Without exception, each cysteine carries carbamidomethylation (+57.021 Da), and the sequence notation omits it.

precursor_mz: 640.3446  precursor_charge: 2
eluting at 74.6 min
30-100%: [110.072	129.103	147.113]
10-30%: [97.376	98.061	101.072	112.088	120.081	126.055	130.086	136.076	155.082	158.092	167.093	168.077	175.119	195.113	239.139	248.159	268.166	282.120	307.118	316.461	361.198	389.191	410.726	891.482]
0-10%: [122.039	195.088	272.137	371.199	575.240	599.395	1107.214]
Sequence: PPGHPGLFQTTK
Match confidence: moderate, 80%
Fragment matches: 101.072 is immonium Q; 110.072 is immonium H; 120.081 is immonium F; 129.103 is y1-H2O+; 130.086 is y1-NH3+; 147.113 is y1+; 155.082 is int. PG; 167.093 is int. GH-CO; 195.088 is int. GH; 195.113 is b2+; 248.159 is y2+; 268.166 is int. PGL; 272.137 is b6++; 361.198 is a4+; 389.191 is b4+; 891.482 is y8+

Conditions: The material is from Chlamydomonas reinhardtii. Proteins were subjected to digestion with trypsin. These are HCD spectra acquired on Q Exactive HF.